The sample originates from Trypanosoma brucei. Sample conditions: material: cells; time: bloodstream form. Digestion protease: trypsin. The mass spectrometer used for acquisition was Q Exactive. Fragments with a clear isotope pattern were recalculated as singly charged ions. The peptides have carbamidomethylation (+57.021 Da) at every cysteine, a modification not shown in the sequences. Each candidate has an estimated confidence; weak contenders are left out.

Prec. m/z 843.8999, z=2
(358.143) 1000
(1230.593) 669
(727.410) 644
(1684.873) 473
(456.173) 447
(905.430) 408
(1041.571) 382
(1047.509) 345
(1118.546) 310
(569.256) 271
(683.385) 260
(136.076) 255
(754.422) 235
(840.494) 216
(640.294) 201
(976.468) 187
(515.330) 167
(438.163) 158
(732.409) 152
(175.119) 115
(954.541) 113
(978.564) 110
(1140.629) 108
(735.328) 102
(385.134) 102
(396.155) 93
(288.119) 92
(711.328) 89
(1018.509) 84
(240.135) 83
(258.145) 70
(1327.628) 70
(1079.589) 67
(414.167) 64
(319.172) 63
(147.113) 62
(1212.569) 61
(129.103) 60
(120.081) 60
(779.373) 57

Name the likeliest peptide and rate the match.
[Gln->pyro-Glu]-QGSEALAAAGIESAEGSR
Confidence in the match: 0.99

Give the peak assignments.
b5+ = 456.173 | y9+ = 905.430 | y11+ = 1047.509 | y12+ = 1118.546 | b6+ = 569.256 | b7+ = 640.294 | y10+ = 976.468 | b5-H2O+ = 438.163 | y1+ = 175.119 | y7+ = 735.328 | b4+ = 385.134 | int(SEA) = 288.119 | b8+ = 711.328 | y3+ = 319.172 | y17-H2O++ = 779.373

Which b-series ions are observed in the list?
b4, b5, b6, b7 and b8.